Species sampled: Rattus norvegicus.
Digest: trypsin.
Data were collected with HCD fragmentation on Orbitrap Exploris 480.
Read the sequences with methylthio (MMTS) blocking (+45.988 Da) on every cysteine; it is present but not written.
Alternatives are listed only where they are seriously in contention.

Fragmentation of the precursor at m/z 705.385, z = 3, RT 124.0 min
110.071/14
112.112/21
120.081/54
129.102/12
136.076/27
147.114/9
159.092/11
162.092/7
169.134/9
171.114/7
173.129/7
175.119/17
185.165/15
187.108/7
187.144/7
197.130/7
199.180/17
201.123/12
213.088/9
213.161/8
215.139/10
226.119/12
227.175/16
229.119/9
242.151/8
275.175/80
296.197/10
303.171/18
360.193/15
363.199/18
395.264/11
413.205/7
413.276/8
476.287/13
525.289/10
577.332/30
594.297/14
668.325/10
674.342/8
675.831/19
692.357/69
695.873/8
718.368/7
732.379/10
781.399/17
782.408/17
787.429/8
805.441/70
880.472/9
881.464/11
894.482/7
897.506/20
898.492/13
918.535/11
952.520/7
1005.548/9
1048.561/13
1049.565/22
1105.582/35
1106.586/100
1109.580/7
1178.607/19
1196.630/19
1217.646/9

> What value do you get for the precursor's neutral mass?
First m/z − 1.00728, then × 3: 2113.133 Da.

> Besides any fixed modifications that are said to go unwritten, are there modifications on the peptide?
The answer is no.

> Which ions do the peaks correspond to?
175.119 = y1, 199.180 = a2, 227.175 = b2, 296.197 = b3-H2O, 363.199 = y3, 395.264 = b4-H2O, 413.205 = int PDSI, 413.276 = b4, 476.287 = y4, 577.332 = y5, 674.342 = y6-H2O, 692.357 = y6, 787.429 = y7-H2O, 805.441 = y7, 880.472 = b8-NH3, 897.506 = b8, 918.535 = y8, 1005.548 = y9, 1109.580 = b10, 1178.607 = b11-H2O, 1196.630 = b11, 1217.646 = y11

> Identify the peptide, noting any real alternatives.
#1 LLSVLQQDPDSILDTLTSR (99%)

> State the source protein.
Caspase recruitment domain family, member 6 (Card6, D3ZVT3), residues 18 to 36.

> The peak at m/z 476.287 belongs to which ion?
m/z 476.287 is labelled y4, which refers to the last 4 residues (LTSR), charge 1+.

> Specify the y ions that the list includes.
y1, y3, y4, y5, y6, y7, y8, y9 and y11.

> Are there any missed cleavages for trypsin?
Zero missed sites.